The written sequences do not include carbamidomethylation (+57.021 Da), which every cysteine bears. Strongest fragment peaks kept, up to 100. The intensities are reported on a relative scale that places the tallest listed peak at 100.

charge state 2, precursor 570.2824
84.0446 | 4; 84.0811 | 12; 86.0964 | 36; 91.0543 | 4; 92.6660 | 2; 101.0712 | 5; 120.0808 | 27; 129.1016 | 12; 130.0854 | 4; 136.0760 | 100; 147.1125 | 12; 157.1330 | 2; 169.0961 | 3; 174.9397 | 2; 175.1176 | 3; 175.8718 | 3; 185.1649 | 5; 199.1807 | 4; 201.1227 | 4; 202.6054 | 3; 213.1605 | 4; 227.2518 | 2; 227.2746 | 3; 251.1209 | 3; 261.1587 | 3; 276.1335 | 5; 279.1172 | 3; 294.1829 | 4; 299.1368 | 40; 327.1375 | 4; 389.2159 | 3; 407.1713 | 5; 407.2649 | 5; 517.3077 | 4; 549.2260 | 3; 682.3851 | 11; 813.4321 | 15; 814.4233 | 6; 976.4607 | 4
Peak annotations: 84.0446: imm Q-NH3, 84.0811: imm K-NH3, 86.0964: imm L/I, 101.0712: imm Q, 120.0808: imm F, 129.1016: y1-H2O, 130.0854: y1-NH3, 136.0760: imm Y, 147.1125: y1, 251.1209: int MF-CO, 261.1587: int LF, 276.1335: int FQ, 279.1172: int MF, 294.1829: y2, 299.1368: a2, 327.1375: b2, 389.2159: int FQL, 407.1713: int MFQ, 407.2649: y3, 682.3851: y5, 813.4321: y6
Peptide matches: {"YYMFQLFK": "almost certain, 99%"}
Molecular formula: C58H78N10O12S
Calculated monoisotopic mass: 1138.5521 Da
Error: -1.7 ppm
Explained intensity: 84%
Bond coverage: 5 of 7
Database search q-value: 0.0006
Source protein: Serine/threonine-protein kinase RIM11/MSD1 (RIM11, P38615)
Protein positions: 142-149
Precursor neutral mass: 1138.550 Da
Residues the ladder does not order: F4-Q5

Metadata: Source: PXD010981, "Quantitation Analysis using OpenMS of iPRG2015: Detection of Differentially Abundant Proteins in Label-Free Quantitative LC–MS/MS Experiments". Derived from Saccharomyces cerevisiae. Sample details: strain: S288c (ATCC 204508); material: tryptic digest of whole cells with spiked-in protein digests; spike-in mixture: sample 1. Proteins were cut into peptides with trypsin. Which instrument and fragmentation? Q Exactive and HCD.